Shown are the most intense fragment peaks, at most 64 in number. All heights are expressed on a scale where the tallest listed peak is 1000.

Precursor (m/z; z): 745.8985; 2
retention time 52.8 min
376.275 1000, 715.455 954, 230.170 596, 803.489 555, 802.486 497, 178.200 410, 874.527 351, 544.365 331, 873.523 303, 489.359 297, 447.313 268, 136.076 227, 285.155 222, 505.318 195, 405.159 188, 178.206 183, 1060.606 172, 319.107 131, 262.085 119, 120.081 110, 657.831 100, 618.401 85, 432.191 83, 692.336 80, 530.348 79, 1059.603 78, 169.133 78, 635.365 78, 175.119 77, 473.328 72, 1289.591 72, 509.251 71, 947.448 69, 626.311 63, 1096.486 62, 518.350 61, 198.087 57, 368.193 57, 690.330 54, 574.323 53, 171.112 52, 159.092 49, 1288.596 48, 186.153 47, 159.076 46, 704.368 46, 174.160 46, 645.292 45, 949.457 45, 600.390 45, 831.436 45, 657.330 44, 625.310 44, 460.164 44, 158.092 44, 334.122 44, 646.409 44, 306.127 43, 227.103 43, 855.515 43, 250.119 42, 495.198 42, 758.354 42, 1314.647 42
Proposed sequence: IGNM[+15.9949]WASPELK[+229.1629]
Confidence in the match: secure, 99%
PTMs: oxidation on M4 and a TMT 6/10/11-plex tag on K11
Error: +1.5 ppm
Species: Mus musculus
Order taken from the database: I1-G2
Peak assignments:
y1	376.275
y2	489.359
y3	618.401
y4	715.455
y5	802.486
y6	873.523
y7	1059.603
b2	171.112
b3	285.155
b4	432.191
y3-H2O	600.390
y6-H2O	855.515
b4-CH4SO	368.193
b6-CH4SO	625.310
int GNM[+15.9949]	319.107
int M[+15.9949]WA	405.159
immonium W	159.092
cleaved tag	230.170

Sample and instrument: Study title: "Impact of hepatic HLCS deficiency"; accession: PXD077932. The material is from Mus musculus. Sample details: run type: fraction series; material: liver; genotype: Hlcs floxed; time: 24 h fasted; tmt mix: eGFP-injected control and iCre-injected Hlcs liver knockout; fraction: 15. The protease here was trypsin. The instrument was Orbitrap Fusion Lumos, and the fragmentation method was HCD.